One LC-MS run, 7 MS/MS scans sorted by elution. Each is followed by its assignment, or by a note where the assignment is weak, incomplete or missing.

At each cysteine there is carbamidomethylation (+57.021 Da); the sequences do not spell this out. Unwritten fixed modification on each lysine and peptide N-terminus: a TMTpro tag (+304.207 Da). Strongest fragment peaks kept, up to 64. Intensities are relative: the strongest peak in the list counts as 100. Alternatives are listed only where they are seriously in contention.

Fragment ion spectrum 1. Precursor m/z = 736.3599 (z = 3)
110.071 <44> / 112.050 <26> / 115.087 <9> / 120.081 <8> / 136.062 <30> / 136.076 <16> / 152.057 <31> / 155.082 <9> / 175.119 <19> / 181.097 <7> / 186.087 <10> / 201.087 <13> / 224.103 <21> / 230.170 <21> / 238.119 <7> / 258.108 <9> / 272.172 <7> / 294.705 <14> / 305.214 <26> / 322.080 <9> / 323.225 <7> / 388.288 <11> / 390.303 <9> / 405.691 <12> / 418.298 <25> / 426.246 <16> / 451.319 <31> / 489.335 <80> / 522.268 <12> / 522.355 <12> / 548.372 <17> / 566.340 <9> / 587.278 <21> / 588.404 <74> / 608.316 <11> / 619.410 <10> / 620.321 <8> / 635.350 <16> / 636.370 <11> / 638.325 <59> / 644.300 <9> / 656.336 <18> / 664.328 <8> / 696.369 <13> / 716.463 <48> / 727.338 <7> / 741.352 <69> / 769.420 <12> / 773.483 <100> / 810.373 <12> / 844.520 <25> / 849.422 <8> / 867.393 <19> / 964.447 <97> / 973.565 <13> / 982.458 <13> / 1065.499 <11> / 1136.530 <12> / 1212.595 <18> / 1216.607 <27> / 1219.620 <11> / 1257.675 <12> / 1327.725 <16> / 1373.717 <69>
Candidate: IAVQGAEATPGS(ph)PGPARED
Match confidence: 85%
Close rivals: IAVQGAEAT(ph)PGSPGPARED (10%)
These differ only in where the modification sits.
Modifications: phosphorylation on S12 | Monoisotopic mass: 2206.0592 Da | Precursor mass error: -0.6 ppm | Share of listed intensity explained: 51% | Bond coverage: 10 of 18 | Species: Rattus norvegicus
Peak identities, taking the likeliest candidate:
110.071 <44> unknown / 112.050 <26> unknown / 115.087 <9> unknown / 120.081 <8> unknown / 136.062 <30> unknown / 136.076 <16> unknown / 152.057 <31> unknown / 155.082 <9> internal-PG / 175.119 <19> unknown / 181.097 <7> unknown / 186.087 <10> internal-QG / 201.087 <13> internal-AE / 224.103 <21> unknown / 230.170 <21> unknown / 238.119 <7> unknown / 258.108 <9> internal-GAE / 272.172 <7> unknown / 294.705 <14> unknown / 305.214 <26> cleaved tag / 322.080 <9> internal-PGS(ph) / 323.225 <7> unknown / 388.288 <11> unknown / 390.303 <9> a(1) / 405.691 <12> y(8)-H3PO4 2+ / 418.298 <25> b(1) / 426.246 <16> unknown / 451.319 <31> unknown / 489.335 <80> b(2) / 522.268 <12> unknown / 522.355 <12> unknown / 548.372 <17> unknown / 566.340 <9> unknown / 587.278 <21> y(5) / 588.404 <74> b(3) / 608.316 <11> internal-PGPARE / 619.410 <10> unknown / 620.321 <8> unknown / 635.350 <16> unknown / 636.370 <11> unknown / 638.325 <59> unknown / 644.300 <9> y(6) / 656.336 <18> unknown / 664.328 <8> unknown / 696.369 <13> unknown / 716.463 <48> b(4) / 727.338 <7> unknown / 741.352 <69> y(7) / 769.420 <12> unknown / 773.483 <100> b(5) / 810.373 <12> y(8)-H3PO4 / 844.520 <25> b(6) / 849.422 <8> unknown / 867.393 <19> y(9)-H3PO4 / 964.447 <97> y(10)-H3PO4 / 973.565 <13> b(7) / 982.458 <13> unknown / 1065.499 <11> y(11)-H3PO4 / 1136.530 <12> y(12)-H3PO4 / 1212.595 <18> unknown / 1216.607 <27> unknown / 1219.620 <11> unknown / 1257.675 <12> unknown / 1327.725 <16> unknown / 1373.717 <69> unknown

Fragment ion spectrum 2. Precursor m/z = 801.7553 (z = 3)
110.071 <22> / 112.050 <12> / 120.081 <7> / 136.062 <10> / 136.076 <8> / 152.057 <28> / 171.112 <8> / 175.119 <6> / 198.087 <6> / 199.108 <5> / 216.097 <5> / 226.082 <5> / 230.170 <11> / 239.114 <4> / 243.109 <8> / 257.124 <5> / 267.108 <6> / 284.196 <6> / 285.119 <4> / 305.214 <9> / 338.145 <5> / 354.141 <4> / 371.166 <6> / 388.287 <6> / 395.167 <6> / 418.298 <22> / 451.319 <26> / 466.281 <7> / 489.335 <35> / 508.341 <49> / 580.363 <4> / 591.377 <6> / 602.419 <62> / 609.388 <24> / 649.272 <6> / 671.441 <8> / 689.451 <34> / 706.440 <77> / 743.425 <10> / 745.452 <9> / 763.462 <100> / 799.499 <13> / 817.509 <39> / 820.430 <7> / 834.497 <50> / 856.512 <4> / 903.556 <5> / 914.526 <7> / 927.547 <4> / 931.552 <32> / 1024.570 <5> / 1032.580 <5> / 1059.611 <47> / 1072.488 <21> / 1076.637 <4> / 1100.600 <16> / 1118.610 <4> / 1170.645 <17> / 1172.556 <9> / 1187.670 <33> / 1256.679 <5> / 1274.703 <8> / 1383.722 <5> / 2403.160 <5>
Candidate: LALSQNQQSS(ph)GAAGPTGK
Match confidence: 95%
Close rivals: LALSQNQQS(ph)SGAAGPTGK (5%)
These differ only in where the modification sits.
Modifications: phosphorylation on S10 | Monoisotopic mass: 2402.2452 Da | Precursor mass error: -0.5 ppm | Share of listed intensity explained: 74% | Bond coverage: 15 of 17
Peak identities, taking the likeliest candidate:
110.071 <22> unknown / 112.050 <12> unknown / 120.081 <7> unknown / 136.062 <10> unknown / 136.076 <8> unknown / 152.057 <28> unknown / 171.112 <8> internal-PT-CO / 175.119 <6> unknown / 198.087 <6> internal-SQ-H2O / 199.108 <5> internal-PT / 216.097 <5> internal-SQ / 226.082 <5> unknown / 230.170 <11> unknown / 239.114 <4> unknown / 243.109 <8> internal-QN / 257.124 <5> internal-QQ / 267.108 <6> unknown / 284.196 <6> unknown / 285.119 <4> unknown / 305.214 <9> cleaved tag / 338.145 <5> unknown / 354.141 <4> unknown / 371.166 <6> internal-QNQ / 388.287 <6> unknown / 395.167 <6> unknown / 418.298 <22> b(1) / 451.319 <26> y(1) / 466.281 <7> unknown / 489.335 <35> b(2) / 508.341 <49> y(2) / 580.363 <4> unknown / 591.377 <6> y(3)-H2O / 602.419 <62> b(3) / 609.388 <24> y(3) / 649.272 <6> unknown / 671.441 <8> b(4)-H2O / 689.451 <34> b(4) / 706.440 <77> y(4) / 743.425 <10> unknown / 745.452 <9> y(5)-H2O / 763.462 <100> y(5) / 799.499 <13> b(5)-H2O / 817.509 <39> b(5) / 820.430 <7> unknown / 834.497 <50> y(6) / 856.512 <4> unknown / 903.556 <5> a(6) / 914.526 <7> b(6)-NH3 / 927.547 <4> unknown / 931.552 <32> b(6) / 1024.570 <5> unknown / 1032.580 <5> unknown / 1059.611 <47> b(7) / 1072.488 <21> unknown / 1076.637 <4> unknown / 1100.600 <16> unknown / 1118.610 <4> y(10)-H3PO4 / 1170.645 <17> b(8)-NH3 / 1172.556 <9> unknown / 1187.670 <33> b(8) / 1256.679 <5> unknown / 1274.703 <8> b(9) / 1383.722 <5> unknown / 2403.160 <5> unknown

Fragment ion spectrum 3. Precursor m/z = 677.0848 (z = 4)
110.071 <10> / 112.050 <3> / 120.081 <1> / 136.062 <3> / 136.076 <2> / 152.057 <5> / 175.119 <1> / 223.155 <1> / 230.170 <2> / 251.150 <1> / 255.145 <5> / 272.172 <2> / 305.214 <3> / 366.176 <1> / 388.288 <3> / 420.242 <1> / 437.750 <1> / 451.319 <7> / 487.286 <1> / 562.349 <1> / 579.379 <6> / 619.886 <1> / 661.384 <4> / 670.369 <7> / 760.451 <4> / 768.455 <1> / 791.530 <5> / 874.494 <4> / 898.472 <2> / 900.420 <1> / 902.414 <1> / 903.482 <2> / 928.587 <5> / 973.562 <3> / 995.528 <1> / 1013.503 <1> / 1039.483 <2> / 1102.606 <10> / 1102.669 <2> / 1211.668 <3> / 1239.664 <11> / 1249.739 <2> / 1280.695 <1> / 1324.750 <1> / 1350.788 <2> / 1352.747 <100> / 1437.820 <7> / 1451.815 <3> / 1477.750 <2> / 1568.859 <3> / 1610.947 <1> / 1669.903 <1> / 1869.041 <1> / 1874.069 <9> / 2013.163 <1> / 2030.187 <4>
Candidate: STSSSS(ph)DTMSTFKPMVAPR
Match confidence: 20%
Close rivals: STSSS(ph)SDTMSTFKPMVAPR (20%); S(ph)TSSSSDTMSTFKPMVAPR (15%); STSS(ph)SSDTMSTFKPMVAPR (15%)
These differ only in where the modification sits.
Peak identities, taking the likeliest candidate:
110.071 <10> unknown / 112.050 <3> unknown / 120.081 <1> immonium F / 136.062 <3> unknown / 136.076 <2> unknown / 152.057 <5> unknown / 175.119 <1> y(1) / 223.155 <1> unknown / 230.170 <2> unknown / 251.150 <1> unknown / 255.145 <5> y(2)-NH3 / 272.172 <2> y(2) / 305.214 <3> cleaved tag / 366.176 <1> unknown / 388.288 <3> unknown / 420.242 <1> unknown / 437.750 <1> unknown / 451.319 <7> unknown / 487.286 <1> unknown / 562.349 <1> unknown / 579.379 <6> unknown / 619.886 <1> unknown / 661.384 <4> unknown / 670.369 <7> y(6) / 760.451 <4> unknown / 768.455 <1> unknown / 791.530 <5> unknown / 874.494 <4> unknown / 898.472 <2> unknown / 900.420 <1> unknown / 902.414 <1> unknown / 903.482 <2> unknown / 928.587 <5> unknown / 973.562 <3> unknown / 995.528 <1> unknown / 1013.503 <1> unknown / 1039.483 <2> b(8)-H3PO4 / 1102.606 <10> unknown / 1102.669 <2> y(7) / 1211.668 <3> unknown / 1239.664 <11> unknown / 1249.739 <2> y(8) / 1280.695 <1> unknown / 1324.750 <1> unknown / 1350.788 <2> y(9) / 1352.747 <100> unknown / 1437.820 <7> y(10) / 1451.815 <3> unknown / 1477.750 <2> unknown / 1568.859 <3> y(11) / 1610.947 <1> unknown / 1669.903 <1> y(12) / 1869.041 <1> unknown / 1874.069 <9> unknown / 2013.163 <1> unknown / 2030.187 <4> unknown
Likely co-fragmented peptide: DLQVNVEHLVQK (3+, m/z 677.40): y(1) at 451.319 | y(2) at 579.379 | b(3) at 661.384 | b(4) at 760.451 | y(4) at 791.530 | b(5) at 874.494 | y(5) at 928.587 | b(6) at 973.562 | b(7) at 1102.606 | b(8) at 1239.664 | b(9) at 1352.747 | b(10) at 1451.815 | y(11) at 1610.947

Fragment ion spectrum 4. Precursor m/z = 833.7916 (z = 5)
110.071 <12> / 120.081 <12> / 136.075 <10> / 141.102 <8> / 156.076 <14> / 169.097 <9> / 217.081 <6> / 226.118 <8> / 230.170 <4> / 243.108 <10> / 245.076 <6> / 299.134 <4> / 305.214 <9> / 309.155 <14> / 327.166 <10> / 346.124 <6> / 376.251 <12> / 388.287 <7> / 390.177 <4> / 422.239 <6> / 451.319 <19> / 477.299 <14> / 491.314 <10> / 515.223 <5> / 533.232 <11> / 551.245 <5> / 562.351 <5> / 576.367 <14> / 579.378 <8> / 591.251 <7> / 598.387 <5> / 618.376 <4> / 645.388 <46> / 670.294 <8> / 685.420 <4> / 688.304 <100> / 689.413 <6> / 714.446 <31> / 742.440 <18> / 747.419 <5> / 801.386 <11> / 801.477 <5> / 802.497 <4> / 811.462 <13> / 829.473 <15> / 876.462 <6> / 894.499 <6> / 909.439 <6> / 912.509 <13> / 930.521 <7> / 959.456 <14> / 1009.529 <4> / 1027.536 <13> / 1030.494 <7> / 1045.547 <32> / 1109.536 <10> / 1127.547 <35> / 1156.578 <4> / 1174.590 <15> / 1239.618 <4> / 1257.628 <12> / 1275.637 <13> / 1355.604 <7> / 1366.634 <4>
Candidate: AELEEMEETHPSDEEGEETKAES(ph)FYQK
Match confidence: 40%
Close rivals: AELEEMEETHPS(ph)DEEGEETKAESFYQK (35%); AELEEMEETHPSDEEGEET(ph)KAESFYQK (15%)
These differ only in where the modification sits.
Peak identities, taking the likeliest candidate:
110.071 <12> immonium H / 120.081 <12> immonium F / 136.075 <10> immonium Y / 141.102 <8> unknown / 156.076 <14> unknown / 169.097 <9> unknown / 217.081 <6> unknown / 226.118 <8> unknown / 230.170 <4> unknown / 243.108 <10> unknown / 245.076 <6> unknown / 299.134 <4> unknown / 305.214 <9> cleaved tag / 309.155 <14> unknown / 327.166 <10> unknown / 346.124 <6> unknown / 376.251 <12> b(1) / 388.287 <7> unknown / 390.177 <4> unknown / 422.239 <6> unknown / 451.319 <19> y(1) / 477.299 <14> a(2) / 491.314 <10> unknown / 515.223 <5> unknown / 533.232 <11> unknown / 551.245 <5> unknown / 562.351 <5> y(2)-NH3 / 576.367 <14> unknown / 579.378 <8> y(2) / 591.251 <7> unknown / 598.387 <5> unknown / 618.376 <4> b(3) / 645.388 <46> unknown / 670.294 <8> unknown / 685.420 <4> unknown / 688.304 <100> unknown / 689.413 <6> unknown / 714.446 <31> unknown / 742.440 <18> y(3) / 747.419 <5> b(4) / 801.386 <11> unknown / 801.477 <5> unknown / 802.497 <4> unknown / 811.462 <13> unknown / 829.473 <15> unknown / 876.462 <6> b(5) / 894.499 <6> unknown / 909.439 <6> unknown / 912.509 <13> unknown / 930.521 <7> unknown / 959.456 <14> unknown / 1009.529 <4> unknown / 1027.536 <13> unknown / 1030.494 <7> unknown / 1045.547 <32> unknown / 1109.536 <10> unknown / 1127.547 <35> unknown / 1156.578 <4> unknown / 1174.590 <15> unknown / 1239.618 <4> unknown / 1257.628 <12> unknown / 1275.637 <13> unknown / 1355.604 <7> unknown / 1366.634 <4> b(9)

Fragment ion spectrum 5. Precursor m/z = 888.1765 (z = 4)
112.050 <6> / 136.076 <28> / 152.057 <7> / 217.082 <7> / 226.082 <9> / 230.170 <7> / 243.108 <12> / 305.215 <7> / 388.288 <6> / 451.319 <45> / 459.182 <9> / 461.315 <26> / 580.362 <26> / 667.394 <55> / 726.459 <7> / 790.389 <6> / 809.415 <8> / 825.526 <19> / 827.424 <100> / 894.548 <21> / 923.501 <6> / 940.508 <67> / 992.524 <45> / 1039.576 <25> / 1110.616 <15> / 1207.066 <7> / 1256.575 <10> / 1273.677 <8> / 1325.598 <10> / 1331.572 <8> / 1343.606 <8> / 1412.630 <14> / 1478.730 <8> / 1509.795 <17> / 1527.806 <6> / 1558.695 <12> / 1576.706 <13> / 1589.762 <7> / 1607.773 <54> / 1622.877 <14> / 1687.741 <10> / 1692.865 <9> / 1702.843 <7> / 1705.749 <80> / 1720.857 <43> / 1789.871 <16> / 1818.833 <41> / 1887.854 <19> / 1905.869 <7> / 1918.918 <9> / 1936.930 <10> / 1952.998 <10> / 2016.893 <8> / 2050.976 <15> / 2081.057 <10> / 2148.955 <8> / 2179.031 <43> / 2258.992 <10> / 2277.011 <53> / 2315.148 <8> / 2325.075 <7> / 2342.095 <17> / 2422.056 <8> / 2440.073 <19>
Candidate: RPVS(ph)VS(ph)PSSSQEISENQYAVICSEK
Match confidence: 98%
Close rivals: none
Modifications: phosphorylation on S4 and phosphorylation on S6 | Monoisotopic mass: 3548.6756 Da | Precursor mass error: +0.4 ppm | Share of listed intensity explained: 83% | Bond coverage: 15 of 24 | Species: Rattus norvegicus
Peak identities:
112.050 <6> unknown / 136.076 <28> immonium Y / 152.057 <7> unknown / 217.082 <7> internal-SE / 226.082 <9> unknown / 230.170 <7> unknown / 243.108 <12> internal-NQ / 305.215 <7> cleaved tag / 388.288 <6> unknown / 451.319 <45> y(1) / 459.182 <9> internal-SENQ / 461.315 <26> b(1) / 580.362 <26> y(2) / 667.394 <55> y(3) / 726.459 <7> b(4)-H3PO4 / 790.389 <6> unknown / 809.415 <8> y(4)-H2O / 825.526 <19> b(5)-H3PO4 / 827.424 <100> y(4) / 894.548 <21> unknown / 923.501 <6> b(5) / 940.508 <67> y(5) / 992.524 <45> b(6)-H3PO4 / 1039.576 <25> y(6) / 1110.616 <15> y(7) / 1207.066 <7> b(19)-H3PO4 2+ / 1256.575 <10> b(8)-H2O / 1273.677 <8> y(8) / 1325.598 <10> unknown / 1331.572 <8> unknown / 1343.606 <8> b(9)-H2O / 1412.630 <14> unknown / 1478.730 <8> b(11)-H3PO4 / 1509.795 <17> unknown / 1527.806 <6> unknown / 1558.695 <12> b(11)-H2O / 1576.706 <13> b(11) / 1589.762 <7> unknown / 1607.773 <54> b(12)-H3PO4 / 1622.877 <14> unknown / 1687.741 <10> b(12)-H2O / 1692.865 <9> unknown / 1702.843 <7> unknown / 1705.749 <80> b(12) / 1720.857 <43> b(13)-H3PO4 / 1789.871 <16> unknown / 1818.833 <41> b(13) / 1887.854 <19> b(14)-H2O / 1905.869 <7> b(14) / 1918.918 <9> unknown / 1936.930 <10> b(15)-H3PO4 / 1952.998 <10> unknown / 2016.893 <8> b(15)-H2O / 2050.976 <15> b(16)-H3PO4 / 2081.057 <10> unknown / 2148.955 <8> b(16) / 2179.031 <43> b(17)-H3PO4 / 2258.992 <10> b(17)-H2O / 2277.011 <53> b(17) / 2315.148 <8> unknown / 2325.075 <7> unknown / 2342.095 <17> b(18)-H3PO4 / 2422.056 <8> b(18)-H2O / 2440.073 <19> b(18)

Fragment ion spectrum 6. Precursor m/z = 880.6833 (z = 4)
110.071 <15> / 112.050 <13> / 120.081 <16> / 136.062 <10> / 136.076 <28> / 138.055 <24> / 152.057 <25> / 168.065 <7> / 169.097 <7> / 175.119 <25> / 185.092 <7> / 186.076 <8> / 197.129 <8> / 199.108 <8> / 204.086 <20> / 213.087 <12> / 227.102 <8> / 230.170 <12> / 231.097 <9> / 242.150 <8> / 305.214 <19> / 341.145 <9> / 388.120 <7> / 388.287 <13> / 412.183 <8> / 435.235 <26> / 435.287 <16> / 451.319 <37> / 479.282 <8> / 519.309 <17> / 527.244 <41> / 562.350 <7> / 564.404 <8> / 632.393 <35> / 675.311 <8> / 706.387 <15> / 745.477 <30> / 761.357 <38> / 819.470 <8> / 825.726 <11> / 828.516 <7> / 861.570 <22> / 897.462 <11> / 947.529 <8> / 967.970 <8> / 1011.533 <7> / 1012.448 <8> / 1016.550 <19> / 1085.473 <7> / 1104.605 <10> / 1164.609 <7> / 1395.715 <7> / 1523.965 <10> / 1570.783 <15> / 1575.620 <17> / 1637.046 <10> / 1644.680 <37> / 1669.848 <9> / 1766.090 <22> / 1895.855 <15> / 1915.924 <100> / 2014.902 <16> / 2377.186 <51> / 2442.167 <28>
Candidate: MVGGGLQS(ph)AQASVPTEEELSPTEEEQK
Match confidence: 40%
Close rivals: MVGGGLQSAQASVPTEEELS(ph)PTEEEQK (30%); MVGGGLQSAQAS(ph)VPTEEELSPTEEEQK (15%)
These differ only in where the modification sits.
Species: Rattus norvegicus
Peak identities, taking the likeliest candidate:
110.071 <15> unknown / 112.050 <13> unknown / 120.081 <16> unknown / 136.062 <10> unknown / 136.076 <28> unknown / 138.055 <24> unknown / 152.057 <25> unknown / 168.065 <7> unknown / 169.097 <7> unknown / 175.119 <25> unknown / 185.092 <7> unknown / 186.076 <8> unknown / 197.129 <8> unknown / 199.108 <8> unknown / 204.086 <20> unknown / 213.087 <12> unknown / 227.102 <8> unknown / 230.170 <12> unknown / 231.097 <9> unknown / 242.150 <8> unknown / 305.214 <19> cleaved tag / 341.145 <9> unknown / 388.120 <7> unknown / 388.287 <13> unknown / 412.183 <8> unknown / 435.235 <26> unknown / 435.287 <16> unknown / 451.319 <37> y(1) / 479.282 <8> unknown / 519.309 <17> unknown / 527.244 <41> unknown / 562.350 <7> y(2)-NH3 / 564.404 <8> unknown / 632.393 <35> unknown / 675.311 <8> unknown / 706.387 <15> b(5) / 745.477 <30> unknown / 761.357 <38> unknown / 819.470 <8> b(6) / 825.726 <11> unknown / 828.516 <7> unknown / 861.570 <22> unknown / 897.462 <11> unknown / 947.529 <8> b(7) / 967.970 <8> unknown / 1011.533 <7> unknown / 1012.448 <8> unknown / 1016.550 <19> b(8)-H3PO4 / 1085.473 <7> unknown / 1104.605 <10> unknown / 1164.609 <7> y(7) / 1395.715 <7> unknown / 1523.965 <10> unknown / 1570.783 <15> unknown / 1575.620 <17> unknown / 1637.046 <10> unknown / 1644.680 <37> unknown / 1669.848 <9> unknown / 1766.090 <22> unknown / 1895.855 <15> unknown / 1915.924 <100> unknown / 2014.902 <16> unknown / 2377.186 <51> unknown / 2442.167 <28> unknown

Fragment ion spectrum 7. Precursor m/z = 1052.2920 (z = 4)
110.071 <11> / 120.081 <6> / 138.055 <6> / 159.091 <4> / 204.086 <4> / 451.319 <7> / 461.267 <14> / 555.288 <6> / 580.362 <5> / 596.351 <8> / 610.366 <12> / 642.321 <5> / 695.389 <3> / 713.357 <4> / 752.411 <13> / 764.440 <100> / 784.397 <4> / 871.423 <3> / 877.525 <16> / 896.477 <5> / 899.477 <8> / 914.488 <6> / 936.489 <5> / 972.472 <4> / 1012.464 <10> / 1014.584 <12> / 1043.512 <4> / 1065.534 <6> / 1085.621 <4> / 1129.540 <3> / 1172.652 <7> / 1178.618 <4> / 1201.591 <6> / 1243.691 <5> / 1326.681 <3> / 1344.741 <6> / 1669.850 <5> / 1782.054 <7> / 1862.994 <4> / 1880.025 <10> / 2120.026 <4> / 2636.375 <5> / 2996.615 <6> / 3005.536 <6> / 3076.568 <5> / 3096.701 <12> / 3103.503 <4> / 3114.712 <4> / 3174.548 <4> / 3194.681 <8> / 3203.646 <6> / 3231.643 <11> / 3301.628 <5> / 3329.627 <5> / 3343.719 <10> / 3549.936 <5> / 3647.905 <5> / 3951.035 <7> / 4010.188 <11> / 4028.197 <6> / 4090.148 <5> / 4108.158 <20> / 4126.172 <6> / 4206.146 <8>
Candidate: SS(ph)PQLDPLRKS(ph)PTMEQAVQTASAHLPAPAPVGR
Match confidence: 60%
Close rivals: S(ph)SPQLDPLRKS(ph)PTMEQAVQTASAHLPAPAPVGR (25%)
These differ only in where the modification sits.
Peak identities, taking the likeliest candidate:
110.071 <11> immonium H / 120.081 <6> unknown / 138.055 <6> unknown / 159.091 <4> unknown / 204.086 <4> unknown / 451.319 <7> unknown / 461.267 <14> b(2)-H3PO4 / 555.288 <6> unknown / 580.362 <5> unknown / 596.351 <8> y(6) / 610.366 <12> unknown / 642.321 <5> unknown / 695.389 <3> unknown / 713.357 <4> unknown / 752.411 <13> unknown / 764.440 <100> y(8) / 784.397 <4> unknown / 871.423 <3> unknown / 877.525 <16> y(9) / 896.477 <5> unknown / 899.477 <8> unknown / 914.488 <6> b(6)-H3PO4 / 936.489 <5> unknown / 972.472 <4> unknown / 1012.464 <10> b(6) / 1014.584 <12> y(10) / 1043.512 <4> unknown / 1065.534 <6> unknown / 1085.621 <4> y(11) / 1129.540 <3> unknown / 1172.652 <7> y(12) / 1178.618 <4> unknown / 1201.591 <6> unknown / 1243.691 <5> y(13) / 1326.681 <3> unknown / 1344.741 <6> y(14) / 1669.850 <5> unknown / 1782.054 <7> unknown / 1862.994 <4> unknown / 1880.025 <10> b(11)-H3PO4 / 2120.026 <4> unknown / 2636.375 <5> b(18)-H3PO4 / 2996.615 <6> unknown / 3005.536 <6> unknown / 3076.568 <5> unknown / 3096.701 <12> y(27)-H3PO4 / 3103.503 <4> b(22)-H2O / 3114.712 <4> unknown / 3174.548 <4> b(23)-H2O / 3194.681 <8> y(27) / 3203.646 <6> unknown / 3231.643 <11> b(24)-H3PO4 / 3301.628 <5> a(24) / 3329.627 <5> b(24) / 3343.719 <10> unknown / 3549.936 <5> y(31)-H3PO4 / 3647.905 <5> y(31) / 3951.035 <7> unknown / 4010.188 <11> unknown / 4028.197 <6> unknown / 4090.148 <5> unknown / 4108.158 <20> unknown / 4126.172 <6> unknown / 4206.146 <8> parent

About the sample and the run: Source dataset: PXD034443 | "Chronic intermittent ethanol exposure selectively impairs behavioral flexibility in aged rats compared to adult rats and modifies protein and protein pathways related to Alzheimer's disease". Biological source: Rattus norvegicus. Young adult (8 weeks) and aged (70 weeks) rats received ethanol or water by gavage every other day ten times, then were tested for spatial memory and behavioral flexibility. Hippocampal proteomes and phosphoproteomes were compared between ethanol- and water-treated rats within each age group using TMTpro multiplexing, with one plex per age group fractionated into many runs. Proteins were proteolysed with trypsin. Acquisition was done on Q Exactive HF.